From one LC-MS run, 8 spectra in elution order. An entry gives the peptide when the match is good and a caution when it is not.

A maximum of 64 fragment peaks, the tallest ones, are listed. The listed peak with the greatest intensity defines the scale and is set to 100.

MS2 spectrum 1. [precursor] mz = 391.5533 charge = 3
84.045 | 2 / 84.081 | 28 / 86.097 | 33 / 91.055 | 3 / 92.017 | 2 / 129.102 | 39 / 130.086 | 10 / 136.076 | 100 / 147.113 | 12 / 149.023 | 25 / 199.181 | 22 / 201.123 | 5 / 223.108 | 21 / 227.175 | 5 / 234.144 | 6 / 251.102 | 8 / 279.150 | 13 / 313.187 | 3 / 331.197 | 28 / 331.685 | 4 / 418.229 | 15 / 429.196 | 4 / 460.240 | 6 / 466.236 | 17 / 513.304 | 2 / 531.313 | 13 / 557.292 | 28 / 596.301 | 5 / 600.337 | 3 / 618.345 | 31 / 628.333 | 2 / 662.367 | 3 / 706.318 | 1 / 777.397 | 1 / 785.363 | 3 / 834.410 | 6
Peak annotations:
y1+ +K 147.113
y5+ 662.367
y5++ 331.685
y6+ +D 777.397
y7+ +G 834.410
y8++ +P 466.236
y1-H2O+ 129.102
y1-NH3+ 130.086
immonium K-NH3 84.081
immonium L/I 86.097
Top hit: KLPGDDRLMK
Estimated confidence: almost certain
Modifications: none

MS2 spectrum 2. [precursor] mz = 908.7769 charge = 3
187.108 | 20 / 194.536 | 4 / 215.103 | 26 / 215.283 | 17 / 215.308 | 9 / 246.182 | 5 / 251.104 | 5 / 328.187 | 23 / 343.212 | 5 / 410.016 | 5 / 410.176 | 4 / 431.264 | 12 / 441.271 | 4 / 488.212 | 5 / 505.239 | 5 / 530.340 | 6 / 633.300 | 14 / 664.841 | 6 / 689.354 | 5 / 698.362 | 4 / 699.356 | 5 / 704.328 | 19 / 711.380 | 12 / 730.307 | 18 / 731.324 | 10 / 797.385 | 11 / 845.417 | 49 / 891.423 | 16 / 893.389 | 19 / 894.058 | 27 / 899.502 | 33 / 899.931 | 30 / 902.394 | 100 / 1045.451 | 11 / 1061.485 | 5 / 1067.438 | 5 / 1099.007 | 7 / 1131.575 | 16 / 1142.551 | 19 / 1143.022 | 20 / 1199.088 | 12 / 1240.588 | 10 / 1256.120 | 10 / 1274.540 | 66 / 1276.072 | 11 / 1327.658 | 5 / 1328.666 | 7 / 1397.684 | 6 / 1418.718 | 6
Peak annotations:
y2+ +VK 246.182
y4+ +AN 431.264
y8+ 899.502
y12+ 1327.658
y14++ +EH 797.385
y20++ 1099.007
y21++ +S 1142.551
y22++ +L 1199.088
b2+ +DV 215.103
b3+ +L 328.187
b4+ +L 441.271
b11+ 1131.575
b13+ +EH 1397.684
a2+ 187.108
y12+ 13C 1328.666
Top hit: DVLLSSGSRTDEHGNQEPKQDANVK
Estimated confidence: highly likely
Modifications: none

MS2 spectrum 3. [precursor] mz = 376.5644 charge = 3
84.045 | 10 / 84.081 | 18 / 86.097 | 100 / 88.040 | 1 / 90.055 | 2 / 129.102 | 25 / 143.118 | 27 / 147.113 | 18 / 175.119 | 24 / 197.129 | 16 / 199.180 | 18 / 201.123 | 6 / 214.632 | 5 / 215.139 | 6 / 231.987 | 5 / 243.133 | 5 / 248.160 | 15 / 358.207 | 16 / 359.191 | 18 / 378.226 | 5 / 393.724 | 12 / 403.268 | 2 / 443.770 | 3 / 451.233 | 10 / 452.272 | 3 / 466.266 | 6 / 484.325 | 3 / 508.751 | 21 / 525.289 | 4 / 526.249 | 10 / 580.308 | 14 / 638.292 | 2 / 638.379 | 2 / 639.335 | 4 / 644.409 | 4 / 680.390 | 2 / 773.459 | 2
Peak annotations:
y1+ +K 147.113
y3+ +QK 403.268
y5+ +LQ 644.409
y6+ +E 773.459
y7++ +L 443.770
y1-H2O+ 129.102
y6-H2O++ 378.226
b4-H2O+ 466.266
immonium E-H2O 84.045
immonium K-NH3 84.081
immonium L/I 86.097
Top hit: QLLELQQKK
Estimated confidence: almost certain
Modifications: none

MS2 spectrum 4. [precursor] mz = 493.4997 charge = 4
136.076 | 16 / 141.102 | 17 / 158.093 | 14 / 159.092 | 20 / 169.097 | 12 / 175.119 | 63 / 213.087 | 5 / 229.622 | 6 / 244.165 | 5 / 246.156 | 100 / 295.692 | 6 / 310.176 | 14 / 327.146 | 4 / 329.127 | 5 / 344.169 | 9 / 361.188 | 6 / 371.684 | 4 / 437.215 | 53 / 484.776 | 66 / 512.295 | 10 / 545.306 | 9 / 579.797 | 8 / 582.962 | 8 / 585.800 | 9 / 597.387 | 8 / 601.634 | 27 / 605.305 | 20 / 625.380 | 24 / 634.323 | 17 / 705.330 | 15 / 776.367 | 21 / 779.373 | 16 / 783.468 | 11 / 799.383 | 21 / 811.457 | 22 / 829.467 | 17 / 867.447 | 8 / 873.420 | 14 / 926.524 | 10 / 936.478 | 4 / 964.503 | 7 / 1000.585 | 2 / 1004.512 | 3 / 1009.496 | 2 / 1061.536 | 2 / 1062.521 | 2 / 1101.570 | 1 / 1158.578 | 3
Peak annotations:
y1+ +R 175.119
y2+ +A 246.156
y4++ +PD 229.622
y5+ +F 605.305
y6++ +H 371.684
y7+ +G 799.383
y17+++ 601.634
b2+ +AP 169.097
y1-NH3+ 158.093
b9-H2O+ 829.467
a2+ 141.102
internal PD 213.087
Top hit: APGPRPLSAGMHGHFPDAR
Estimated confidence: almost certain
Modifications: none

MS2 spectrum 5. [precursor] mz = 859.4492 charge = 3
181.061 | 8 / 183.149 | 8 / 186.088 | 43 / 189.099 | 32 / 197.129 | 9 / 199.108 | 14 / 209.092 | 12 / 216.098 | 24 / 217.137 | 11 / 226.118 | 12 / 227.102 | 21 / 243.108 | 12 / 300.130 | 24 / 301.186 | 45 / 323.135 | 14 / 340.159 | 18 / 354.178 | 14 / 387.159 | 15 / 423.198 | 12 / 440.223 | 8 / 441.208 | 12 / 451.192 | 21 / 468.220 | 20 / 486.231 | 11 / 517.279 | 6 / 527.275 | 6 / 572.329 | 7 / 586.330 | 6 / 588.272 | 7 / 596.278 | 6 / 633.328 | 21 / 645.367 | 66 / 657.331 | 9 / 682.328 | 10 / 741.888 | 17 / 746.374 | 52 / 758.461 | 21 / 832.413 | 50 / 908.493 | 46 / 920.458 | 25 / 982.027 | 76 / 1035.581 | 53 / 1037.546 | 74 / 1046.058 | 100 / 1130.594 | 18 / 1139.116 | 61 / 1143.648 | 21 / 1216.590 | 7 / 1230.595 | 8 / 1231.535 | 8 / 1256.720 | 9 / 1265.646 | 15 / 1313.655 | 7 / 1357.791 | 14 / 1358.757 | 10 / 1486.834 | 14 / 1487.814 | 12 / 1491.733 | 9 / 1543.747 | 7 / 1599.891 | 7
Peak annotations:
y6+ 645.367
y7+ +L 758.461
y10+ +KQE 1143.648
y10++ 572.329
y11+ +L 1256.720
y12+ +T 1357.791
y13+ +E 1486.834
y14+ +I 1599.891
y16++ +TD 908.493
y17++ +F 982.027
y18++ +Q 1046.058
y20++ +SV 1139.116
b4+ 300.130
b5+ +S 387.159
b6+ +V 486.231
y18-NH3++ 1037.546
y20-NH3++ 1130.594
b6-H2O+ 468.220
b7-H2O+ 596.278
internal GQ 186.088
internal PT 199.108
internal QS 216.098
internal GGQ 243.108
Top hit: GGGQSVQFTDIETLKQELPTGSRK
Estimated confidence: almost certain
Modifications: none

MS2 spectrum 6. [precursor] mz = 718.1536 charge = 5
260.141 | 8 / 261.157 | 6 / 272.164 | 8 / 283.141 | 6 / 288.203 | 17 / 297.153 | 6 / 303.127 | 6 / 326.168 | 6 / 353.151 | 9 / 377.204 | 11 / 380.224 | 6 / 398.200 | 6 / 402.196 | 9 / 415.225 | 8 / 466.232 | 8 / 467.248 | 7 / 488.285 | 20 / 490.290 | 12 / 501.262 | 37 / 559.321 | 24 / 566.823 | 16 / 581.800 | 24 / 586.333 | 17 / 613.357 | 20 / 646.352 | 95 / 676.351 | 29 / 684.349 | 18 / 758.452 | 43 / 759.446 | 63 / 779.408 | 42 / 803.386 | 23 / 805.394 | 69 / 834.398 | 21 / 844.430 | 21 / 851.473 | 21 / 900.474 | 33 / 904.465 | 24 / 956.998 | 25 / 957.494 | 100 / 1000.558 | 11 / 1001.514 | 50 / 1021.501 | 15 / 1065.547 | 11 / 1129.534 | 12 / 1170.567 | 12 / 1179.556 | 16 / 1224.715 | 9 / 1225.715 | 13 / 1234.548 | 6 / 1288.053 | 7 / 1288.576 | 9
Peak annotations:
y3+ +TEK 377.204
y4+ +L 490.290
y6+ +AD 676.351
y7+ +E 805.394
y8+ +V 904.465
y9++ +P 501.262
b11-NH3+ 1170.567
Top hit: DISNTLIMLADKHAKETEEESETPVEADLTEK
Estimated confidence: about even

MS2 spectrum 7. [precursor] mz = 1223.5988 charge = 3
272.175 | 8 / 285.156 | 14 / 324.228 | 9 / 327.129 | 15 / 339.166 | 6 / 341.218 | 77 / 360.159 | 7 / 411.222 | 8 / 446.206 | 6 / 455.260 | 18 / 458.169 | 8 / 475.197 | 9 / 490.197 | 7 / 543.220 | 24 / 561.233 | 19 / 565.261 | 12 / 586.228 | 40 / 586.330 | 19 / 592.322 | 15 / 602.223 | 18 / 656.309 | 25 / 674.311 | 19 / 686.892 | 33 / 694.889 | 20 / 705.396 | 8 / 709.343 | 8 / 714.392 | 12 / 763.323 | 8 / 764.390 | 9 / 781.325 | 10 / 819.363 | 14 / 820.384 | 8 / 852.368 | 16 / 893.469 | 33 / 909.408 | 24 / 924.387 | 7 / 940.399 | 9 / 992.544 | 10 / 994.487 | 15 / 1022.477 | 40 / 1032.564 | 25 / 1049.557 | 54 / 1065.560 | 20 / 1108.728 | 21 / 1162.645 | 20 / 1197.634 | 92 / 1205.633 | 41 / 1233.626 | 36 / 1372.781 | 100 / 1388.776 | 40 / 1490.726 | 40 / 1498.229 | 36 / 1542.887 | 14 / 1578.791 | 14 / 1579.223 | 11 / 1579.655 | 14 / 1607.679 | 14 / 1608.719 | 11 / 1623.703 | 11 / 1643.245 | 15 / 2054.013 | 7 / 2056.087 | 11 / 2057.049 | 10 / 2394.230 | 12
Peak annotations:
y3+ +PPK 341.218
y4+ +N 455.260
y5+ +H 592.322
y6+ +I 705.396
y8+ +GM 893.469
y9+ +V 992.544
y10+ +G 1049.557
y11+ +L 1162.645
y13+ +PL 1372.781
y13++ 686.892
y15+ +GL 1542.887
y20+ 2056.087
y24+ 2394.230
y24++ 1197.634
y29++ 1498.229
b3+ +DLM 360.159
b6+ +GGS 561.233
b7+ +L 674.311
b6-H2O+ 543.220
b7-H2O+ 656.309
internal LPL 324.228
internal PND 327.129
internal PGPS 339.166
internal PGPSPE 565.261
internal PNDM[+15.9949]Q 602.223
Top hit: DLMGGSLPNDM[+15.9949]QPGPSPESEAGLPLLGVGMIHNPPK
Estimated confidence: highly likely
Modifications: oxidation on M11

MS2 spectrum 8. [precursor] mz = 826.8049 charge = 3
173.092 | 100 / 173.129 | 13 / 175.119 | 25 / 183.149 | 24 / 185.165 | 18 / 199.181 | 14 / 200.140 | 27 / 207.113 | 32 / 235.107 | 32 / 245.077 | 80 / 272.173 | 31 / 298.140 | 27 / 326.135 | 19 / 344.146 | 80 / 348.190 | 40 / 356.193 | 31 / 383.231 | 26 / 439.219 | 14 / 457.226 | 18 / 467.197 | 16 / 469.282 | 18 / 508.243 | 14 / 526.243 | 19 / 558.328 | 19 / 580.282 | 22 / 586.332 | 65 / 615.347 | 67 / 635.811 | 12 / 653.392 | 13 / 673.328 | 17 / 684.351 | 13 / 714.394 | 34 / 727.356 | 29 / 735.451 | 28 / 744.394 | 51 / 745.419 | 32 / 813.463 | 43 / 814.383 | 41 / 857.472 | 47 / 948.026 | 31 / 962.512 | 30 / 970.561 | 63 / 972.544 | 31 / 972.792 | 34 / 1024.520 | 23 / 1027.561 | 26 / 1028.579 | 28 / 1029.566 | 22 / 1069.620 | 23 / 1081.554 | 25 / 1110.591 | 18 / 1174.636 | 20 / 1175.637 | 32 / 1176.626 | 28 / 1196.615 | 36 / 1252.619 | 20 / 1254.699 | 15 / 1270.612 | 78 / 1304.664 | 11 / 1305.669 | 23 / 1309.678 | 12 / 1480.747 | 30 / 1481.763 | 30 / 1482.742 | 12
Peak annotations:
y4+ 348.190
y6+ +PI 558.328
y7+ +G 615.347
y8+ +E 744.394
y9+ +L 857.472
y10+ +L 970.561
y11+ +V 1069.620
y13+ +NA 1254.699
b3+ +NLQ 356.193
b4+ +L 469.282
b6+ +LA 653.392
y8-NH3+ 727.356
b7-NH3+ 735.451
a2+ 200.140
Top hit: NLQLLAVSVASQNAVLLEGPIGSGK
Estimated confidence: highly likely
Modifications: none
Probable co-eluting peptide: EDVLSFIQSHNPLGP/2 at m/z 826.91, with y2+ 173.092, b2+ 245.077, b3+ 344.146, y4+ 383.231, y9+ 962.512, y11+ 1196.615, b11+ 1270.612, b13+ 1480.747

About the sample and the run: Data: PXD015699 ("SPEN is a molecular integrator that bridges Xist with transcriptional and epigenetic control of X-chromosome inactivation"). Organism(s): Mus musculus. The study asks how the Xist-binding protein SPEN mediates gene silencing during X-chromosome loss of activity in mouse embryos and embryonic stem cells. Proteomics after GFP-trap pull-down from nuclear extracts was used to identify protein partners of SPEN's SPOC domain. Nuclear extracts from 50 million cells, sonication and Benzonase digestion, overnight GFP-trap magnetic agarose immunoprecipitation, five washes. Conditions of this sample: material: nuclear extract; extract: GFP-trap immunoprecipitate. Proteins were digested with trypsin. Instrument: Q Exactive HF-X, HCD.